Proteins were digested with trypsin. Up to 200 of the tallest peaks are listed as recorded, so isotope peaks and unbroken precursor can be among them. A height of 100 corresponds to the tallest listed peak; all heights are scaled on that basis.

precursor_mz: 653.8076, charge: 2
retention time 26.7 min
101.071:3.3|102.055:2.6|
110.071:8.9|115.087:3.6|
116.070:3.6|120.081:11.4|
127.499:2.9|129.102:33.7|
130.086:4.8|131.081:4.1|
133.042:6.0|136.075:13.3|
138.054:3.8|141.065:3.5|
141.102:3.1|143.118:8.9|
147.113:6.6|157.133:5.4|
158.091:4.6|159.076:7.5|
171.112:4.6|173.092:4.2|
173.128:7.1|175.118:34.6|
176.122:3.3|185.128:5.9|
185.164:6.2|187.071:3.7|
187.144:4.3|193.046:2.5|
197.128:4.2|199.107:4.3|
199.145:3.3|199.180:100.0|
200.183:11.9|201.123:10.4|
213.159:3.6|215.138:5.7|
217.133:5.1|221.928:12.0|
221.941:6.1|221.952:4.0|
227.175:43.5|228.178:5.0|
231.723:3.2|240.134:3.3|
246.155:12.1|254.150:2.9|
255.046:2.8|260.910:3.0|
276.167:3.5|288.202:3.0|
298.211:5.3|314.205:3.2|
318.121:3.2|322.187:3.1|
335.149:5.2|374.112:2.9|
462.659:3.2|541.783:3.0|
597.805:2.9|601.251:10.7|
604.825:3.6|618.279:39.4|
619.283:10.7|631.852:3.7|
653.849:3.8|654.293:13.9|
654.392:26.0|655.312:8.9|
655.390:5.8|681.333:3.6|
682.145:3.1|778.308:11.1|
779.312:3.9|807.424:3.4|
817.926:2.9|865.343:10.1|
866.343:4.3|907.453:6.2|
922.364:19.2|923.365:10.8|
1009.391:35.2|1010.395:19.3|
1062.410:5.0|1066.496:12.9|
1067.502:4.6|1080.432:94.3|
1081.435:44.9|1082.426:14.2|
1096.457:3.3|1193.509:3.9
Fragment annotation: y1 +R at 175.118 | y2 +C[+57.0215] at 335.149 | y4 +PW at 618.279 | y5 +C[+57.0215] at 778.308 | y6 +S at 865.343 | y7 +G at 922.364 | y8 +S at 1009.391 | y9 +A at 1080.432 | y10 +I at 1193.509 | b2 +LI at 227.175 | b3 +A at 298.211 | y1-NH3 at 158.091 | y2-NH3 at 318.121 | y4-NH3 at 601.251 | a2 at 199.180 | internal-AS-CO at 131.081 | internal-AS-H2O at 141.065 | internal-IA-CO at 157.133 | internal-AS at 159.076 | internal-IA at 185.128 | imm(C(cam)) at 133.042 | y1 isotope at 176.122 | a2 isotope at 200.183 | b2 isotope at 228.178 | y4 isotope at 619.283 | y5 isotope at 779.312 | y6 isotope at 866.343 | y7 isotope at 923.365 | y8 isotope at 1010.395 | y9 isotope at 1081.435
Peptide call: LIASGSC[+57.0215]PWC[+57.0215]R, probability 0.99
Modifications: carbamidomethylation on C7 and carbamidomethylation on C10
Calculated monoisotopic mass: 1305.5958 Da
Precursor mass error: +3.7 ppm
Bond coverage: 9 of 10
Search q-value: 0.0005